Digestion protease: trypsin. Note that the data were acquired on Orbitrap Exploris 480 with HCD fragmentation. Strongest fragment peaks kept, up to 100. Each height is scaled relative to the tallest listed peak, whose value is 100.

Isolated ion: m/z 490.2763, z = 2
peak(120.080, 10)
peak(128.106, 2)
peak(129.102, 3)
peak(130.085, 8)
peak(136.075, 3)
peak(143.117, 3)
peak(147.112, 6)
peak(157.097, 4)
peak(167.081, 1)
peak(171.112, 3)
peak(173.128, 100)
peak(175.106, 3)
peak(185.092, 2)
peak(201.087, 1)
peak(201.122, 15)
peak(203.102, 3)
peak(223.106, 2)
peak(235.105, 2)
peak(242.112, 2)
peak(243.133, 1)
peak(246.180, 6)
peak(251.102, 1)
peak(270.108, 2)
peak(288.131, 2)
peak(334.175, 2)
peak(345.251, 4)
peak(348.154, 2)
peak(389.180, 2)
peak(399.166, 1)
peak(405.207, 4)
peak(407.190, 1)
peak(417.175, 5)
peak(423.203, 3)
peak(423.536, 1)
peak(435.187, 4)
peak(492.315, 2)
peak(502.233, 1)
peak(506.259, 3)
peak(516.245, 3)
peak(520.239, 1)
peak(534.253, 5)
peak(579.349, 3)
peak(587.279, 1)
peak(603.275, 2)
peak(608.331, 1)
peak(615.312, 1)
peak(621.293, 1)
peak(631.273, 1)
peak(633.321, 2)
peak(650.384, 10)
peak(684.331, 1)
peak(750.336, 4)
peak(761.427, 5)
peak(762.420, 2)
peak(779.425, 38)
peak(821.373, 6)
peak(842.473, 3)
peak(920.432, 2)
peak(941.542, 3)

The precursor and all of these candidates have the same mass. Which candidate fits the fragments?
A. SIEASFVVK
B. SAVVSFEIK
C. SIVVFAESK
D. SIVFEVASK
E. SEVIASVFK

A - SIEASFVVK.

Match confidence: 0.99
Labelled peaks: 173.128 (a2), 779.425 (y7), 201.122 (b2), 120.080 (immonium F), 650.384 (y6), 130.085 (y1-17), 246.180 (y2), 147.112 (y1), 435.187 (internal EASF), 345.251 (y3), 579.349 (y5), 129.102 (y1-18), 334.175 (internal SFV), 235.105 (internal SF), 492.315 (y4), 201.087 (internal EA), 243.133 (internal IE)